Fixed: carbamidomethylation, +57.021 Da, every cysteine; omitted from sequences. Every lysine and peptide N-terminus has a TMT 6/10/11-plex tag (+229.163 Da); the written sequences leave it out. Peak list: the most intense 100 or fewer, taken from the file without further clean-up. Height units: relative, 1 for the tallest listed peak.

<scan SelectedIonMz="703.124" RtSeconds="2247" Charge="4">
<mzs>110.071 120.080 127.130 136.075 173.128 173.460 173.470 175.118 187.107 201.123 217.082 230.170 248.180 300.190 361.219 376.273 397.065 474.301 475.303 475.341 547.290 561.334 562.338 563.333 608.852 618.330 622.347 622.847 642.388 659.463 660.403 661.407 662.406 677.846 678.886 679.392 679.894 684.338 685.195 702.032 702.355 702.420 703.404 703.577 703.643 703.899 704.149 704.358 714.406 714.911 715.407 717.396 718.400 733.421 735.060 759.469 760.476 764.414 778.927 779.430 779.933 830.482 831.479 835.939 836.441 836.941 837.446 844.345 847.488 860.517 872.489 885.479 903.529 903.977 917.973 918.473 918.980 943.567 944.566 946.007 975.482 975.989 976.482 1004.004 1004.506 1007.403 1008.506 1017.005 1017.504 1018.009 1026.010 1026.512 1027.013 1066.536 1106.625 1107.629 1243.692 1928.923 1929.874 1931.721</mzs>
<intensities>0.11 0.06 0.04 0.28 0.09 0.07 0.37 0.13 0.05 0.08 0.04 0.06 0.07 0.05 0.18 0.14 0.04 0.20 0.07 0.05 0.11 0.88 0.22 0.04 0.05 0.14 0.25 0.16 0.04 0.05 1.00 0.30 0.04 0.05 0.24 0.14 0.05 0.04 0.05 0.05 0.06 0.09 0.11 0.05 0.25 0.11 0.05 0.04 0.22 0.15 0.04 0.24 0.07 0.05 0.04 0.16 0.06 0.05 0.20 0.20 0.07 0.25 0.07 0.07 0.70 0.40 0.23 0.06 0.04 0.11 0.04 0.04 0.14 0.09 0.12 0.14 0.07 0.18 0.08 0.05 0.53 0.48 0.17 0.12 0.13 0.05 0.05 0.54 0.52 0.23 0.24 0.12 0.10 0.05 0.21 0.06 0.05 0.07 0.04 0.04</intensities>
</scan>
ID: TTDAVLLYHLAEDYDTVVSIVSR (0.99)
Modified residues: only the fixed ones
Calculated monoisotopic mass: 2808.4748 Da
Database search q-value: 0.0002
From protein: Nucleoporin NIC96 (NIC96, G0S024)
Residues: 884-906
Residues whose order the peaks leave open: T1-D3, V21-S22
Annotated peaks: {"175.118": "y1 +R", "361.219": "y3 +VS", "474.301": "y4 +I", "561.334": "y5 +S", "660.403": "y6 +V", "759.469": "y7 +V", "860.517": "y8 +T", "547.290": "b3 +TTD", "618.330": "b4 +A", "717.396": "b5 +V", "830.482": "b6 +L", "943.567": "b7 +L", "1106.625": "b8 +Y", "1243.692": "b9 +H", "622.347": "b9²⁺", "678.886": "b10²⁺ +L", "714.406": "b11²⁺ +A", "778.927": "b12²⁺ +E", "836.441": "b13²⁺ +D", "917.973": "b14²⁺ +Y", "975.482": "b15²⁺ +D", "1026.010": "b16²⁺ +T", "642.388": "y6-H2O", "1017.005": "b16-H2O²⁺", "1066.536": "b17-H2O²⁺", "173.128": "internal TV-CO", "187.107": "internal VS", "201.123": "internal TV", "217.082": "internal TD", "300.190": "internal TVV", "110.071": "imm H", "136.075": "imm Y", "230.170": "tag ion", "127.130": "tag reporter", "475.303": "y4 13C", "562.338": "y5 13C", "622.847": "b9²⁺ 13C", "661.407": "y6 13C", "662.406": "y6 13C2", "679.392": "b10²⁺ 13C", "679.894": "b10²⁺ 13C2", "714.911": "b11²⁺ 13C", "715.407": "b11²⁺ 13C2", "718.400": "b5 13C", "760.476": "y7 13C", "779.430": "b12²⁺ 13C", "779.933": "b12²⁺ 13C2", "831.479": "b6 13C", "836.941": "b13²⁺ 13C", "837.446": "b13²⁺ 13C2", "918.473": "b14²⁺ 13C", "918.980": "b14²⁺ 13C2", "944.566": "b7 13C", "975.989": "b15²⁺ 13C", "976.482": "b15²⁺ 13C2", "1017.504": "b16-H2O²⁺ 13C", "1018.009": "b16-H2O²⁺ 13C2", "1026.512": "b16²⁺ 13C", "1027.013": "b16²⁺ 13C2", "1107.629": "b8 13C"}

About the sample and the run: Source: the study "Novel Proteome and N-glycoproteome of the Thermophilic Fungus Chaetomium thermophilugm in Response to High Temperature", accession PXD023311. Sample from Thermochaetoides thermophila. Experimental condition: strain: CGMCC 3.17990; material: mycelium; medium: CCM medium; time: 3 days growth; temperature: 30, 50 and 55 °C mixed in one TMT set; fraction: 3. Digested with trypsin. Data were collected with HCD fragmentation on Q Exactive Plus.